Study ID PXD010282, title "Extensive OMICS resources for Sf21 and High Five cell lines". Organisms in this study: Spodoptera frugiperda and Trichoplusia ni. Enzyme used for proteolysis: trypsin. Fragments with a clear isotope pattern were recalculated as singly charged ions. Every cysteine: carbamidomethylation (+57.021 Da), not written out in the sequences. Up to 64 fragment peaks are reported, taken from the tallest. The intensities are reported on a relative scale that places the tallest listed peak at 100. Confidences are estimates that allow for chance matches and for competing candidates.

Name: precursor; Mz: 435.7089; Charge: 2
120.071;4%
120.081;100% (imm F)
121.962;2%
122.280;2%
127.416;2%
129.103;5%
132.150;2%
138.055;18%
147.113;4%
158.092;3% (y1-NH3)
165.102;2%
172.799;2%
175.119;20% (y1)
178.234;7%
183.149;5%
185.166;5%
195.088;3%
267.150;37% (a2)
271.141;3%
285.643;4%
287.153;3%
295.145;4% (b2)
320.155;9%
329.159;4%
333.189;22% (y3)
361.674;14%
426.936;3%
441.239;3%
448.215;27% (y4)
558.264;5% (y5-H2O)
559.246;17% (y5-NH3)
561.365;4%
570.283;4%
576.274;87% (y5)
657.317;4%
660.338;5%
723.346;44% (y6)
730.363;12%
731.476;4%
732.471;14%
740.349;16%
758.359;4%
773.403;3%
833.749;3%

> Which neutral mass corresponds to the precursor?
869.403 Da; that is (m/z − 1.00728) times 2.

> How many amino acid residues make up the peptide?
7 residues long.

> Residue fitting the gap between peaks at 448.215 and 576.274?
A difference of 128.059 is observed; it matches glutamine (Q), residue mass 128.059.

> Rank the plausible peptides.
1. FFQDSAR (98%)

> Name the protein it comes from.
Serine/threonine-protein phosphatase PGAM5, mitochondrial (LOC118281708, A0A9R0EVQ5, Spodoptera frugiperda), residues 192 to 198; number of other genes with the same peptide: 2.